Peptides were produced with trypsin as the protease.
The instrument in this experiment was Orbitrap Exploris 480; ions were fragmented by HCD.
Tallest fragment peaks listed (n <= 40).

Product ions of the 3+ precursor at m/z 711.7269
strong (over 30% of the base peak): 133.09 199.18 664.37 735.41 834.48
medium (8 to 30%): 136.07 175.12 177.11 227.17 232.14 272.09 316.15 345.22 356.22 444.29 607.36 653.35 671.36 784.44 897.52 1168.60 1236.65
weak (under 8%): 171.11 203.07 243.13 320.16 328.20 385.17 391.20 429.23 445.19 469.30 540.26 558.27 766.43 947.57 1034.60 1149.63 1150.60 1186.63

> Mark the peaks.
{"y1 +R": 175.12, "y2 +G": 232.14, "y3 +L": 345.22, "y4 +V": 444.29, "y5 +Y": 607.36, "y6 +G": 664.37, "y7 +A": 735.41, "y8 +V": 834.48, "y9 +L": 947.57, "y10 +S": 1034.60, "y11 +D": 1149.63, "y12 +S": 1236.65, "b2 +LL": 227.17, "b3 +E": 356.22, "b4 +I": 469.30, "b6 +SD": 671.36, "b7 +I": 784.44, "b8 +L": 897.52, "y3-NH3": 328.20, "b6-H2O": 653.35, "b7-H2O": 766.43, "b11-H2O": 1168.60, "a2": 199.18, "internal VA": 171.11, "internal SD": 203.07, "internal LE": 243.13, "internal ISD": 316.15, "internal GYV": 320.16, "internal VAGY": 391.20, "internal ISDI": 429.23, "internal EISD": 445.19, "Imm-Y": 136.07}

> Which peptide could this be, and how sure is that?
  LLEISDILSDSLVAGYVLGR | 0.99

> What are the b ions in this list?
b2, b3, b4, b6, b7 and b8.

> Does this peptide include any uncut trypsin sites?
None were missed.

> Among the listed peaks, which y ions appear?
y1, y2, y3, y4, y5, y6, y7, y8, y9, y10, y11 and y12.

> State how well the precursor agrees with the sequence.
The error is -6.6 ppm relative to the theoretical m/z of 711.7316.